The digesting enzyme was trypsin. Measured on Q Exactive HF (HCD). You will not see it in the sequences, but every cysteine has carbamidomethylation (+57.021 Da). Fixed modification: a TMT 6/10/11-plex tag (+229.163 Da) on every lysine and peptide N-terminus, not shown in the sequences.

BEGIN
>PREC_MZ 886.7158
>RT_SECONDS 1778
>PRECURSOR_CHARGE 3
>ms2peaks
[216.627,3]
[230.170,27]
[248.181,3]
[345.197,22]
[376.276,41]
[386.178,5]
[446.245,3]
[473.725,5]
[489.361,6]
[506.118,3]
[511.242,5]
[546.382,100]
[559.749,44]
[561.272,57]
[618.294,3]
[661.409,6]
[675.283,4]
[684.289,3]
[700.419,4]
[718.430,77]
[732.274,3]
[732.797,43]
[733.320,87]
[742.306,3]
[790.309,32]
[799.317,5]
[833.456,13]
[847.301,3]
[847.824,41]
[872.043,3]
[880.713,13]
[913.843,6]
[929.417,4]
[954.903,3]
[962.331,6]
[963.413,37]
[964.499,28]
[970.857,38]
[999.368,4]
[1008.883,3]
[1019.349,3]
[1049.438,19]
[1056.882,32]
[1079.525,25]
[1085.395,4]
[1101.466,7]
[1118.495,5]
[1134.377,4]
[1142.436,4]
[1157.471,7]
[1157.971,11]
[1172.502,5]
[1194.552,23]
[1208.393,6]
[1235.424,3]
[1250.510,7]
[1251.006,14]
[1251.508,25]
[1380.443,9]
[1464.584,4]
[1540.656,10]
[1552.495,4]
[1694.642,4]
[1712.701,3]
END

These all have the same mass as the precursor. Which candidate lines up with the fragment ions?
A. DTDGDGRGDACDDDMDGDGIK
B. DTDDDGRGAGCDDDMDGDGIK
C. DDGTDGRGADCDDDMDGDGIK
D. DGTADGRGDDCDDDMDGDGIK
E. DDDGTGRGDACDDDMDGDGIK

Candidate A: DTDGDGRGDACDDDMDGDGIK. Matched b and y ions per candidate: 32 for A, 24 for B, 26 for C, 21 for D and 28 for E.

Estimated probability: 0.99
Matched peaks: cleaved tag at 230.170; b1 at 345.197; y1 at 376.276; internal GDGR at 386.178; b2 at 446.245; b7^2 at 473.725; y2 at 489.361; internal CDDD at 506.118; y3 at 546.382; b9^2 at 559.749; b3 at 561.272; b4 at 618.294; y4 at 661.409; b11^2 at 675.283; y5-18 at 700.419; y5 at 718.430; b12^2 at 732.797; b5 at 733.320; b13^2 at 790.309; y6 at 833.456; b14^2 at 847.824; precursor-18^3 at 880.713; b7-17 at 929.417; y16-17^2 at 954.903; y16^2 at 963.413; y7 at 964.499; b16^2 at 970.857; b17^2 at 999.368; y18^2 at 1049.438; b18^2 at 1056.882; y8 at 1079.525; b19^2 at 1085.395; b9-17 at 1101.466; b9 at 1118.495; y20^2 at 1157.471; y20^2 isotope at 1157.971; b10-17 at 1172.502; y9 at 1194.552; b12 at 1464.584; y12 at 1540.656; b14 at 1694.642; y14 at 1712.701